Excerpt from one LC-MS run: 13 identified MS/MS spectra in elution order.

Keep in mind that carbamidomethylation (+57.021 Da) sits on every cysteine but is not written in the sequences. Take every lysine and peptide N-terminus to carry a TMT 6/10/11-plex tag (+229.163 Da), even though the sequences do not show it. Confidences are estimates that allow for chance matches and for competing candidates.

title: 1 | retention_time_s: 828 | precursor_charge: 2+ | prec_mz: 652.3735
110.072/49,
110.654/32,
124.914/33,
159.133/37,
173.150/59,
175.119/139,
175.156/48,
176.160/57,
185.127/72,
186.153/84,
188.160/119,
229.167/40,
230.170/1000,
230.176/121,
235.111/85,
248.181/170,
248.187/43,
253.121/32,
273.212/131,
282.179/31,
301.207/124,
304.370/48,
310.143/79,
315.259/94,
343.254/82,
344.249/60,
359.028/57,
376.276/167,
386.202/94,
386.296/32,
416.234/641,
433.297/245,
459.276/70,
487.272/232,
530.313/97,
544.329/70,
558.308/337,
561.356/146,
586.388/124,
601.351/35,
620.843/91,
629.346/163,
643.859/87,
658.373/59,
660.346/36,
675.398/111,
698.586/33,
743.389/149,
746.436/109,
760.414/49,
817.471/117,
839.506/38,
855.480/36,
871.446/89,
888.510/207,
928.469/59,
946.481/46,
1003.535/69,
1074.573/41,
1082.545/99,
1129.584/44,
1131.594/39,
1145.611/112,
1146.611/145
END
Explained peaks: [(376.276, "y1"), (433.297, "y2"), (561.356, "y3"), (675.398, "y4"), (746.436, "y5"), (817.471, "y6"), (888.510, "y7"), (1003.535, "y8"), (301.207, "b1"), (416.234, "b2"), (487.272, "b3"), (558.308, "b4"), (629.346, "b5"), (743.389, "b6"), (871.446, "b7"), (928.469, "b8"), (544.329, "y3-NH3"), (658.373, "y4-NH3"), (273.212, "a1"), (459.276, "a3"), (530.313, "a4"), (601.351, "a5"), (643.859, "parent-NH3^2+"), (230.170, "whole tag")]
Suggested sequence: ADAAANQGK - 99%
Molecular formula: C49[13C]8H96N14[15N]2O18
Precursor neutral mass: 1302.732 Da

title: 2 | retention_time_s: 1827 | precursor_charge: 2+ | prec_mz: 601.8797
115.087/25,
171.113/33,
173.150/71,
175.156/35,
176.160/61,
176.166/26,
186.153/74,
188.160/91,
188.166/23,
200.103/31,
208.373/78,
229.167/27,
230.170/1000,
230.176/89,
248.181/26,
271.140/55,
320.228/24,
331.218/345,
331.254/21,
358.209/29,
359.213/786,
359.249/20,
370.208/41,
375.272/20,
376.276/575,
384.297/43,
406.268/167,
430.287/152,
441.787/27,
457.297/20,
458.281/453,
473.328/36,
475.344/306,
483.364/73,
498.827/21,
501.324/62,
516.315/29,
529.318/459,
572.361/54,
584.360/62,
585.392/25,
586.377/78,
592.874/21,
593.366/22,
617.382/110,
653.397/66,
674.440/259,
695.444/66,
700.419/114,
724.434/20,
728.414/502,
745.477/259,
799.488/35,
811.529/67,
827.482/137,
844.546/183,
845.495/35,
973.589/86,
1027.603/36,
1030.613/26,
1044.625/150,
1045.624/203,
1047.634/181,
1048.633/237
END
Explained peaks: [(376.276, "y1"), (475.344, "y2"), (674.440, "y4"), (745.477, "y5"), (844.546, "y6"), (359.213, "b1"), (458.281, "b2"), (529.318, "b3"), (728.414, "b5"), (827.482, "b6"), (359.249, "y1-NH3"), (585.392, "y3-H2O"), (586.377, "y3-NH3"), (331.218, "a1"), (430.287, "a2"), (501.324, "a3"), (700.419, "a5"), (799.488, "a6"), (592.874, "parent-H2O^2+"), (593.366, "parent-NH3^2+"), (171.113, "internal VA"), (200.103, "internal AQ"), (271.140, "internal AAQ"), (370.208, "internal VAAQ"), (230.170, "whole tag")]
Suggested sequence: EVAAQVK - 95%
Molecular formula: C48[13C]8H97N11[15N]2O15
Precursor neutral mass: 1201.745 Da

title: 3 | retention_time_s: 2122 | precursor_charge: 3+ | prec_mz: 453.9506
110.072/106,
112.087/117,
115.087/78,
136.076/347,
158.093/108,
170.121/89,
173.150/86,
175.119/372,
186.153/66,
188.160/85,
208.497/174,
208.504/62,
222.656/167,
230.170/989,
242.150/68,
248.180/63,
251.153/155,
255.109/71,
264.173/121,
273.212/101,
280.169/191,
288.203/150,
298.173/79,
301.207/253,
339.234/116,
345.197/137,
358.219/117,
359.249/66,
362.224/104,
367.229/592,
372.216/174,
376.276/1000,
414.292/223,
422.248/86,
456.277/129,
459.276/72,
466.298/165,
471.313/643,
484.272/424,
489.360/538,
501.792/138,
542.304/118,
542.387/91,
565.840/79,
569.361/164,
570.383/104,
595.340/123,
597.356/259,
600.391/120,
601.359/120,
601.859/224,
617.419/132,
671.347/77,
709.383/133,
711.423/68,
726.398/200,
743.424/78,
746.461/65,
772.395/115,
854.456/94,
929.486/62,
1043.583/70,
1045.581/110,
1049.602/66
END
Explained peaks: [(376.276, "y1"), (489.360, "y2"), (617.419, "y3"), (746.461, "y4"), (345.197, "b1"), (251.153, "b2^2+"), (743.424, "b4"), (372.216, "b4^2+"), (359.249, "y1-NH3"), (600.391, "y3-NH3"), (484.272, "b2-NH3"), (242.150, "b2-H2O^2+"), (597.356, "b3-NH3"), (726.398, "b4-NH3"), (854.456, "b5-NH3"), (112.087, "immonium R-NH3"), (230.170, "whole tag")]
Suggested sequence: DRLEQLK - 99%
Molecular formula: C54[13C]8H108N14[15N]2O17
Precursor neutral mass: 1358.830 Da

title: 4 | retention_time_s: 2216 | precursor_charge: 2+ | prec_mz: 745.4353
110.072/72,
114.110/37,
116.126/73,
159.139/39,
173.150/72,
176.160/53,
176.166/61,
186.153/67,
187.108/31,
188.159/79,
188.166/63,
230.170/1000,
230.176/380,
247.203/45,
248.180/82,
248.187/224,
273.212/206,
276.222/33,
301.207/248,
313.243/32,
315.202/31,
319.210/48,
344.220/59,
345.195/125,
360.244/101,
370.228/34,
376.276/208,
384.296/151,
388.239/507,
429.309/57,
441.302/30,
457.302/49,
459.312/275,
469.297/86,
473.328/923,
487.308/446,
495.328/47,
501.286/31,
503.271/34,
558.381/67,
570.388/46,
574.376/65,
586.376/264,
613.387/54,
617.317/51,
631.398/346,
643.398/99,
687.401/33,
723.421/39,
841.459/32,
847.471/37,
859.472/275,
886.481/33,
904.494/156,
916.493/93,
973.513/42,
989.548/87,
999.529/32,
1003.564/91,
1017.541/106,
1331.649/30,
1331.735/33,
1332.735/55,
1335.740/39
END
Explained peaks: [(376.276, "y1"), (473.328, "y2"), (574.376, "y3"), (631.398, "y4"), (847.471, "y6"), (904.494, "y7"), (1003.564, "y8"), (301.207, "b1"), (388.239, "b2"), (487.308, "b3"), (586.376, "b4"), (643.398, "b5"), (859.472, "b7"), (916.493, "b8"), (1017.541, "b9"), (613.387, "y4-H2O"), (886.481, "y7-H2O"), (370.228, "b2-H2O"), (469.297, "b3-H2O"), (841.459, "b7-H2O"), (999.529, "b9-H2O"), (273.212, "a1"), (360.244, "a2"), (459.312, "a3"), (558.381, "a4"), (989.548, "a9"), (187.108, "internal SV"), (230.170, "whole tag")]
Suggested sequence: ASVVGTDGTPK - 99%
Molecular formula: C59[13C]8H114N14[15N]2O21
Precursor neutral mass: 1488.856 Da

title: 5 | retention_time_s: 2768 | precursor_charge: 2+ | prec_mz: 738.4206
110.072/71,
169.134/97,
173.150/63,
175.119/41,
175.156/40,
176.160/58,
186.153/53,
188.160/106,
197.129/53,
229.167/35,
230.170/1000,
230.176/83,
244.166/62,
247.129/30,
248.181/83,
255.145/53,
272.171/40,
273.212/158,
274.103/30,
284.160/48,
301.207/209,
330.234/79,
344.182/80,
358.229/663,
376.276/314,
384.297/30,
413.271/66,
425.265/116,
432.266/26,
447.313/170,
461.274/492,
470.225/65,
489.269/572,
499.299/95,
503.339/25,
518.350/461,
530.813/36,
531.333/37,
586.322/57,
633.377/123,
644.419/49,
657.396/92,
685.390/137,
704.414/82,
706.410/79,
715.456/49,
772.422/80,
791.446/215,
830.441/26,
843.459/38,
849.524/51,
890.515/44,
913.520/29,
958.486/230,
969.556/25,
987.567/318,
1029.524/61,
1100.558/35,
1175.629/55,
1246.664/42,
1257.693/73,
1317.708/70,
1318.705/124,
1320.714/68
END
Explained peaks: [(376.276, "y1"), (447.313, "y2"), (518.350, "y3"), (633.377, "y4"), (704.414, "y5"), (791.446, "y6"), (890.515, "y7"), (987.567, "y8"), (1175.629, "y10"), (301.207, "b1"), (358.229, "b2"), (489.269, "b3"), (586.322, "b4"), (685.390, "b5"), (772.422, "b6"), (843.459, "b7"), (958.486, "b8"), (1029.524, "b9"), (1100.558, "b10"), (969.556, "y8-H2O"), (273.212, "a1"), (330.234, "a2"), (461.274, "a3"), (657.396, "a5"), (169.134, "internal PV-CO"), (197.129, "internal PV"), (274.103, "internal SAD"), (284.160, "internal PVS"), (470.225, "internal PVSAD"), (230.170, "whole tag")]
Suggested sequence: AGMPVSADAAK - 99%
Molecular formula: C58[13C]8H112N14[15N]2O19S
Precursor neutral mass: 1474.827 Da

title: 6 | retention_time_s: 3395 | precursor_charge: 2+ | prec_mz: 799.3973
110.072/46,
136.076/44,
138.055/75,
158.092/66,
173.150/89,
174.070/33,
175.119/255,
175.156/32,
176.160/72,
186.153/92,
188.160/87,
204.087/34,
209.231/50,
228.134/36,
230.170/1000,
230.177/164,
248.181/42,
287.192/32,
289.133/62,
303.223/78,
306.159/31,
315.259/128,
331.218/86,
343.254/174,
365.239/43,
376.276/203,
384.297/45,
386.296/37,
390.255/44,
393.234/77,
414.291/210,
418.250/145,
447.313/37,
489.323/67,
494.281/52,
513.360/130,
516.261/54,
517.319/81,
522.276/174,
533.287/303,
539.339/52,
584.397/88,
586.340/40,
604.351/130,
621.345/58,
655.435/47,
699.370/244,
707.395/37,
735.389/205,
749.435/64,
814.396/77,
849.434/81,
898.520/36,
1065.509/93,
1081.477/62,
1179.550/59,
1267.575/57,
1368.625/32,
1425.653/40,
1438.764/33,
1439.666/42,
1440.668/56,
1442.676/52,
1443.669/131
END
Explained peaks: [(175.119, "y1"), (306.159, "y2"), (533.287, "y4"), (1081.477, "y9"), (1267.575, "y11"), (331.218, "b1"), (418.250, "b2"), (517.319, "b3"), (604.351, "b4"), (735.389, "b5"), (849.434, "b6"), (1065.509, "b8"), (1179.550, "b9"), (158.092, "y1-NH3"), (289.133, "y2-NH3"), (516.261, "y4-NH3"), (586.340, "b4-H2O"), (303.223, "a1"), (390.255, "a2"), (489.323, "a3"), (707.395, "a5"), (230.170, "whole tag")]
Suggested sequence: TSVSMNTDNLMR - 99%
Molecular formula: C61[13C]4H113N18[15N]O23S2
Precursor neutral mass: 1596.780 Da

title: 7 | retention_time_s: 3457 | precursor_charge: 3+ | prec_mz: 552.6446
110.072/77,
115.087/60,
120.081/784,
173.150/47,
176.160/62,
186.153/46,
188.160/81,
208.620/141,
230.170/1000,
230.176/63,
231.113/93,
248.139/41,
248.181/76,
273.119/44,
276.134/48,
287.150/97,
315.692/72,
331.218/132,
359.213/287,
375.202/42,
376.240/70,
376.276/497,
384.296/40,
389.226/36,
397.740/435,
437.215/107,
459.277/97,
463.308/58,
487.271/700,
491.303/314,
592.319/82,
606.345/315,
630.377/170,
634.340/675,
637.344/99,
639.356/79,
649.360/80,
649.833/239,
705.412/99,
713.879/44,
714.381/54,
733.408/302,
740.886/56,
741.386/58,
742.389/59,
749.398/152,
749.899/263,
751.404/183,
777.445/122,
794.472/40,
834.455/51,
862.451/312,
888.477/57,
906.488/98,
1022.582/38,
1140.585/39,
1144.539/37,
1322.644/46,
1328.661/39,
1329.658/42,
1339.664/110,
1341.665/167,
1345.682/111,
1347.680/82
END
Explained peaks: [(376.276, "y1"), (491.303, "y2"), (794.472, "y4"), (397.740, "y4^2+"), (1022.582, "y6"), (649.360, "y8^2+"), (359.213, "b1"), (487.271, "b2"), (634.340, "b3"), (733.408, "b4"), (862.451, "b5"), (630.377, "y3-NH3"), (315.692, "y3-NH3^2+"), (777.445, "y4-NH3"), (389.226, "y4-NH3^2+"), (906.488, "y5-NH3"), (331.218, "a1"), (459.277, "a2"), (606.345, "a3"), (705.412, "a4"), (834.455, "a5"), (248.139, "internal QF-CO"), (276.134, "internal QF"), (375.202, "internal QFV"), (120.081, "immonium F"), (230.170, "whole tag")]
Suggested sequence: EQFVEFRDK - 99%
Molecular formula: C70[13C]8H120N16[15N]2O21
Precursor neutral mass: 1654.912 Da

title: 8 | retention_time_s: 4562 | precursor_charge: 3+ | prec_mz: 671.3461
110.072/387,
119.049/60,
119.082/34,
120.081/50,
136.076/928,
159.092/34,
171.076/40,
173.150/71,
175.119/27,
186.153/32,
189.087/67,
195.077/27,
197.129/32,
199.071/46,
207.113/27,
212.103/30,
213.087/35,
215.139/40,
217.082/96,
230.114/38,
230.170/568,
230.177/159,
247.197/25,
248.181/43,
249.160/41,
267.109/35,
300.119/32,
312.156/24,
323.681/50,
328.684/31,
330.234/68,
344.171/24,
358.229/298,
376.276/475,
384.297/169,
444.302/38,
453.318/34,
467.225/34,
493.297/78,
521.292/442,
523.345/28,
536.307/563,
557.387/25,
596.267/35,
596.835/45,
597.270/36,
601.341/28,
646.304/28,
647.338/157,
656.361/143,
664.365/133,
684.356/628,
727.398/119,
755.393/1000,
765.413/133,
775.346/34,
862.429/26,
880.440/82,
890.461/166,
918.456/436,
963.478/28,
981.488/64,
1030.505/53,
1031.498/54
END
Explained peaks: [(376.276, "y1"), (536.307, "y2"), (664.365, "y3"), (765.413, "y4"), (880.440, "y5"), (981.488, "y6"), (358.229, "b1"), (521.292, "b2"), (684.356, "b3"), (755.393, "b4"), (918.456, "b5"), (647.338, "y3-NH3"), (862.429, "y5-H2O"), (963.478, "y6-H2O"), (330.234, "a1"), (493.297, "a2"), (656.361, "a3"), (727.398, "a4"), (890.461, "a5"), (189.087, "internal TD-CO"), (197.129, "internal LT-H2O"), (199.071, "internal TD-H2O"), (212.103, "internal TQ-H2O"), (215.139, "internal LT"), (217.082, "internal TD"), (230.114, "internal TQ"), (136.076, "immonium Y"), (230.170, "whole tag")]
Suggested sequence: QYYAYLTDTQCK - 99%
Molecular formula: C85[13C]8H140N18[15N]2O27S
Precursor neutral mass: 2011.016 Da

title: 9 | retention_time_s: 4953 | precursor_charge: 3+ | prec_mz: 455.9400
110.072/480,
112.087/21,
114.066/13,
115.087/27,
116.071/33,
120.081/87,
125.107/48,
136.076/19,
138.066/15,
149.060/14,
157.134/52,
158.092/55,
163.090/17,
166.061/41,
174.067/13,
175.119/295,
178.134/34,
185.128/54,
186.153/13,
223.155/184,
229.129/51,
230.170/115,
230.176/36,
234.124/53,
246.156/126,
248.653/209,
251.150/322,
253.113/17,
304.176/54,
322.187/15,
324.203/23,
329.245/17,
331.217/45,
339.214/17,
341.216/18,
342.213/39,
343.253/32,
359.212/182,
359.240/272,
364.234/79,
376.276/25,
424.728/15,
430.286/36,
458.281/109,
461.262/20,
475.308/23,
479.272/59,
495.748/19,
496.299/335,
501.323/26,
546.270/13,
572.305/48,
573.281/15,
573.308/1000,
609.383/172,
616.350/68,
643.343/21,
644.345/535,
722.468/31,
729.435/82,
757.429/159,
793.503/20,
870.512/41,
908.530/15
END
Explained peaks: [(175.119, "y1"), (246.156, "y2"), (359.240, "y3"), (496.299, "y4"), (248.653, "y4^2+"), (609.383, "y5"), (722.468, "y6"), (793.503, "y7"), (908.530, "y8"), (359.212, "b1"), (458.281, "b2"), (573.308, "b3"), (644.345, "b4"), (757.429, "b5"), (870.512, "b6"), (158.092, "y1-NH3"), (229.129, "y2-NH3"), (342.213, "y3-NH3"), (479.272, "y4-NH3"), (331.217, "a1"), (430.286, "a2"), (616.350, "a4"), (729.435, "a5"), (157.134, "internal AL-CO"), (185.128, "internal AL"), (223.155, "internal LH-CO"), (251.150, "internal LH"), (322.187, "internal HLA"), (364.234, "internal LLH"), (110.072, "immonium H"), (112.087, "immonium R-NH3"), (230.170, "whole tag")]
Suggested sequence: EVDALLHLAR - 99%
Molecular formula: C58[13C]4H105N16[15N]O17
Precursor neutral mass: 1364.798 Da

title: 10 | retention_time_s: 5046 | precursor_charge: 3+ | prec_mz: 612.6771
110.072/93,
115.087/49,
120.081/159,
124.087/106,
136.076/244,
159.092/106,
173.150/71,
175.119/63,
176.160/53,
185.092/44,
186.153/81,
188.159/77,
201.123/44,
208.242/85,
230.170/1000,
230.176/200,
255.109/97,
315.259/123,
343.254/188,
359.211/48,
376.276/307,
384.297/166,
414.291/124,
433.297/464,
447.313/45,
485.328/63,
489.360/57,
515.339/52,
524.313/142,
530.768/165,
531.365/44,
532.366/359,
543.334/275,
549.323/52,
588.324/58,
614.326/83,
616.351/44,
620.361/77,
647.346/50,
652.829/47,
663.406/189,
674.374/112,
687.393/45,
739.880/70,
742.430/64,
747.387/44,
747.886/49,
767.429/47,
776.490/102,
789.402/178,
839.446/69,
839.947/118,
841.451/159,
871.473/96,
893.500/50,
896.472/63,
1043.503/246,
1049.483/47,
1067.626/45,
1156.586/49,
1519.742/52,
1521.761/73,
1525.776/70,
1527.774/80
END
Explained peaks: [(376.276, "y1"), (433.297, "y2"), (532.366, "y3"), (663.406, "y4"), (776.490, "y5"), (524.313, "y7^2+"), (647.346, "y9^2+"), (747.387, "y11^2+"), (343.254, "b1"), (414.291, "b2"), (543.334, "b3"), (674.374, "b4"), (789.402, "b5"), (530.768, "b7^2+"), (652.829, "b9^2+"), (1043.503, "b7-NH3"), (1156.586, "b8-NH3"), (315.259, "a1"), (515.339, "a3"), (230.170, "whole tag"), (747.886, "y11^2+ 13C")]
Suggested sequence: LAEMDRDLMVGK - 99%
Molecular formula: C73[13C]8H140N18[15N]2O23S2
Precursor neutral mass: 1835.009 Da

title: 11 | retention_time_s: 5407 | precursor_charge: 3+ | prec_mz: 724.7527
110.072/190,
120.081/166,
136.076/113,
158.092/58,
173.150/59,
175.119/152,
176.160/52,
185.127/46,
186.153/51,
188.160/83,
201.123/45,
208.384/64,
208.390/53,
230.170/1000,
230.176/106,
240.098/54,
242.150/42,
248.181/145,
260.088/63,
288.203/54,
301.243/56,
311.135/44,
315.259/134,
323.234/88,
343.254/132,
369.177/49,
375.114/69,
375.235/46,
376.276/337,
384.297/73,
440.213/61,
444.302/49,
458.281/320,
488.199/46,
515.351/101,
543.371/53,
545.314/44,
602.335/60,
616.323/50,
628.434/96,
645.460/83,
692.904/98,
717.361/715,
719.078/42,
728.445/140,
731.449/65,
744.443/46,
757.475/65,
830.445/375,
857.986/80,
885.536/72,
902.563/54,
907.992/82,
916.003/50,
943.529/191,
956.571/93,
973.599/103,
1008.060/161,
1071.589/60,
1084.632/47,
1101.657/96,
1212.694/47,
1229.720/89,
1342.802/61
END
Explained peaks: [(376.276, "y1"), (645.460, "y3"), (323.234, "y3^2+"), (902.563, "y5"), (973.599, "y6"), (1101.657, "y7"), (1229.720, "y8"), (1342.802, "y9"), (728.445, "y10^2+"), (857.986, "y13^2+"), (343.254, "b1"), (458.281, "b2"), (545.314, "b3"), (602.335, "b4"), (717.361, "b5"), (830.445, "b6"), (943.529, "b7"), (1071.589, "b8"), (515.351, "y2-NH3"), (628.434, "y3-NH3"), (757.475, "y4-NH3"), (885.536, "y5-NH3"), (956.571, "y6-NH3"), (1084.632, "y7-NH3"), (1212.694, "y8-NH3"), (315.259, "a1"), (719.078, "parent-NH3^3+"), (242.150, "internal LQ"), (260.088, "internal DSG"), (375.114, "internal DSGD"), (230.170, "whole tag")]
Suggested sequence: LDSGDLLQQAQEIRK - 99%
Molecular formula: C88[13C]8H164N24[15N]2O30
Precursor neutral mass: 2171.236 Da

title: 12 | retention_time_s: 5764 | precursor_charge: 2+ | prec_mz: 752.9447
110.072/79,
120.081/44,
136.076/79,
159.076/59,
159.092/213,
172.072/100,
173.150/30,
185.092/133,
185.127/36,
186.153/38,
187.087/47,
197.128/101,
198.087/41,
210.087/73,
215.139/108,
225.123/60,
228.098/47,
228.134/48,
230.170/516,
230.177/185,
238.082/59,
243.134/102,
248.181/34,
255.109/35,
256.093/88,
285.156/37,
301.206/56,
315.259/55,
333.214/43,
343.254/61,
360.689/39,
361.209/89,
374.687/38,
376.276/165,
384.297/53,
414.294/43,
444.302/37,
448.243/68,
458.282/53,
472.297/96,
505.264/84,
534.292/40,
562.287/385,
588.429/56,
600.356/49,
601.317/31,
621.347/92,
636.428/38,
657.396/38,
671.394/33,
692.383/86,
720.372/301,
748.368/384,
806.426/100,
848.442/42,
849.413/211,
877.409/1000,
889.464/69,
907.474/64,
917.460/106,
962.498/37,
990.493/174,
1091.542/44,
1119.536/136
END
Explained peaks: [(376.276, "y1"), (588.429, "y3"), (343.254, "b1"), (472.297, "b2"), (600.356, "b3"), (671.394, "b4"), (917.460, "b6"), (315.259, "a1"), (444.302, "a2"), (889.464, "a6"), (230.170, "whole tag")]
Suggested sequence: IEQAMDLVK - 90%
Molecular formula: C61[13C]8H119N13[15N]2O19S
Precursor neutral mass: 1503.875 Da

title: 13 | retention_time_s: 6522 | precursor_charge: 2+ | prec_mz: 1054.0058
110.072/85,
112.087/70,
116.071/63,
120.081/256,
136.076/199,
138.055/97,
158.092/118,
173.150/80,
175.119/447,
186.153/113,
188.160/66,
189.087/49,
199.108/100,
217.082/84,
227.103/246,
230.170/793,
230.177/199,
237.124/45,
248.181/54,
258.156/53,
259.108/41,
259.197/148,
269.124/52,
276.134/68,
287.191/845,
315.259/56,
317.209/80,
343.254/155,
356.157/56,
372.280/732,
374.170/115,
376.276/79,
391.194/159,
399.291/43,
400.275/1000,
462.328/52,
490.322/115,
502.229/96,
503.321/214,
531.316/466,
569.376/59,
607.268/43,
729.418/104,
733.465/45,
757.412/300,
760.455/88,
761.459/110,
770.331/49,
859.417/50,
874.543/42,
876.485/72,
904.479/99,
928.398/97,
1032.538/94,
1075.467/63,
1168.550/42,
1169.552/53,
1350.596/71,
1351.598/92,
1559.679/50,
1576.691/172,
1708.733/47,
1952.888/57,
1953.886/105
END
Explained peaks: [(175.119, "y1"), (391.194, "y3"), (607.268, "y5"), (770.331, "y6"), (928.398, "y8"), (1075.467, "y9"), (1350.596, "y11"), (1576.691, "y13"), (287.191, "b1"), (400.275, "b2"), (531.316, "b3"), (757.412, "b5"), (904.479, "b6"), (1032.538, "b7"), (158.092, "y1-NH3"), (374.170, "y3-NH3"), (502.229, "y4-H2O"), (259.197, "a1"), (372.280, "a2"), (503.321, "a3"), (729.418, "a5"), (876.485, "a6"), (189.087, "internal SE-CO"), (199.108, "internal PE-CO"), (217.082, "internal SE"), (227.103, "internal PE"), (276.134, "internal FQ"), (112.087, "immonium R-NH3"), (120.081, "immonium F"), (136.076, "immonium Y"), (230.170, "whole tag"), (1351.598, "y11 13C")]
Suggested sequence: GLMPEFQFGTYSESER - 99%
Molecular formula: C91[13C]4H140N21[15N]O30S
Precursor neutral mass: 2105.997 Da

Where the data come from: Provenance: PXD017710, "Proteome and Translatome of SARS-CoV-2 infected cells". The sample was prepared from Homo sapiens. Methanol/chloroform precipitation, urea lysis, LysC/trypsin digestion, C18 SepPak desalting, TMT labelling, pooling, high-pH reversed-phase fractionation (8 fractions); Q Exactive HF. Experimental condition: run type: fraction series; material: cells; fraction: 4. Enzyme: trypsin. Peptides were fragmented with HCD and the spectra were recorded on Q Exactive HF.